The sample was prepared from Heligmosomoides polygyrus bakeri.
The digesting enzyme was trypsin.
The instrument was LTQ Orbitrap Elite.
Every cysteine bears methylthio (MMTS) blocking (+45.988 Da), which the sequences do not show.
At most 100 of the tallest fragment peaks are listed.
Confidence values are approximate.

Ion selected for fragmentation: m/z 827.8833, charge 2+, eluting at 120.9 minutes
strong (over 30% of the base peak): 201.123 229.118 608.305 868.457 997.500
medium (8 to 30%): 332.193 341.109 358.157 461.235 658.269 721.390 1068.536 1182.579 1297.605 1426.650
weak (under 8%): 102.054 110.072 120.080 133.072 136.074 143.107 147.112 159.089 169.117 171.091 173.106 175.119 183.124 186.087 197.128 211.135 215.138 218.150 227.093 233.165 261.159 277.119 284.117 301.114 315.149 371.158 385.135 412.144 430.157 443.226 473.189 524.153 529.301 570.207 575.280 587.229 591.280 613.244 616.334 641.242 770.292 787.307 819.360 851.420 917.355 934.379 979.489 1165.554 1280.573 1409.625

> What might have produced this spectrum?
* DIEDNAEFLFENAK - 99%

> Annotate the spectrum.
102.054 → imm. E
120.080 → imm. F
147.112 → y(1)+
186.087 → internal NA
201.123 → a(2)+
218.150 → y(2)+
229.118 → b(2)+
233.165 → internal FL-CO
261.159 → internal FL
277.119 → internal EF
301.114 → internal DNA
332.193 → y(3)+
358.157 → b(3)+
430.157 → internal EDNA
443.226 → y(4)-H2O+
461.235 → y(4)+
473.189 → b(4)+
570.207 → b(5)-NH3+
587.229 → b(5)+
591.280 → y(5)-NH3+
608.305 → y(5)+
641.242 → b(6)-NH3+
658.269 → b(6)+
721.390 → y(6)+
787.307 → b(7)+
868.457 → y(7)+
917.355 → b(8)-NH3+
934.379 → b(8)+
979.489 → y(8)-H2O+
997.500 → y(8)+
1068.536 → y(9)+
1165.554 → y(10)-NH3+
1182.579 → y(10)+
1280.573 → y(11)-NH3+
1297.605 → y(11)+
1409.625 → y(12)-NH3+
1426.650 → y(12)+